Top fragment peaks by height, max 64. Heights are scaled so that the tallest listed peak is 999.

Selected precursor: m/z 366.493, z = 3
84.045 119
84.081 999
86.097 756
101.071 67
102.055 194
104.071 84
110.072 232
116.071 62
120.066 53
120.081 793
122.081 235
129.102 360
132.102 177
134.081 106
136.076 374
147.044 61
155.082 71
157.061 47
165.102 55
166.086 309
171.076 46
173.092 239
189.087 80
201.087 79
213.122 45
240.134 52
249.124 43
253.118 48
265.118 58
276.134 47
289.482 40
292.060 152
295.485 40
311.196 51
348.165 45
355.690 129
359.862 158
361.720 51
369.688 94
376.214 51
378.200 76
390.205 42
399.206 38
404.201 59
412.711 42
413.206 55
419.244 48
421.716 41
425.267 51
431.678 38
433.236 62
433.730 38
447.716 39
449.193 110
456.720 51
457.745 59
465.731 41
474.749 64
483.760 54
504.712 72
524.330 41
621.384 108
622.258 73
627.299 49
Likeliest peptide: AEFQEHEHA
Estimated confidence: 0.70
Could also be: anything else (0.30)
Neutral mass: 1096.457 Da
Assigned peaks:
| m/z | ion |
|---|---|
| 84.045 | Imm-E-18 |
| 101.071 | Imm-Q |
| 102.055 | Imm-E |
| 110.072 | Imm-H |
| 120.081 | Imm-F |
| 173.092 | a2 |
| 201.087 | b2 |
| 449.193 | y7^2 |
| 504.712 | b8^2 |
| 622.258 | y5 |

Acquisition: Taxon: Homo sapiens. Sample conditions: strain: HMy2.C1R transfected with HLA-B*40:02; material: B lymphoblastoid cells; extract: HLA class I-bound peptides (W6/32 immunoaffinity, acid elution). The peptides were not produced by a protease digestion step. Instrument = Q Exactive; fragmentation = HCD.